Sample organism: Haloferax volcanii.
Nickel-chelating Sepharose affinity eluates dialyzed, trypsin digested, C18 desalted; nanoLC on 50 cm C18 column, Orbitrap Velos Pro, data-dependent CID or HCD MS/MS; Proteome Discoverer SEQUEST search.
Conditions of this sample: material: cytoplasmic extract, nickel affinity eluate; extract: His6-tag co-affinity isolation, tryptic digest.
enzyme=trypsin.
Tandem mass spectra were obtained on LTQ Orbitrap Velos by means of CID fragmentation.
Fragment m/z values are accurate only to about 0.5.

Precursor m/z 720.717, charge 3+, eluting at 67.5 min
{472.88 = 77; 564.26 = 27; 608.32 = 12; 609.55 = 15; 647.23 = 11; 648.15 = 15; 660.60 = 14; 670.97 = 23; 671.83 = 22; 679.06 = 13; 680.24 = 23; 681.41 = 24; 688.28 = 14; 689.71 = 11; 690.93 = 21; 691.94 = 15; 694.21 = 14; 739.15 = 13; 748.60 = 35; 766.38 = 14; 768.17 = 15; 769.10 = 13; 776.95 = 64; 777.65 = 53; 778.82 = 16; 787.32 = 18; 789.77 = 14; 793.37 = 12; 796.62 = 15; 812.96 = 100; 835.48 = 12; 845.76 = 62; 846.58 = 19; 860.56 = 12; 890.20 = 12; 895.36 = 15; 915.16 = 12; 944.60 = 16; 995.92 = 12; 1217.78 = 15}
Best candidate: [Gln->pyro-Glu]-QFIVHGHVTVDGARTTVPSR
Confidence in the match: very likely
Mods: cyclisation to pyroglutamate on the N-terminus
Formula: C95H150N30O28
Theoretical neutral mass: 2159.1236 Da
Share of listed intensity explained: 38%
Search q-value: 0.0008
From protein: Small ribosomal subunit protein uS4 (rps4, A0A558G966)
Residues: 125-144
Organism: Haloferax volcanii
Observed mass: 2159.129 Da
Peak labels:
472.88  y9++
564.26  y16+++
608.32  b5
660.60  y6
680.24  y13++
748.60  y14++
776.95  y15++
845.76  y16++
895.36  y17++
944.60  y9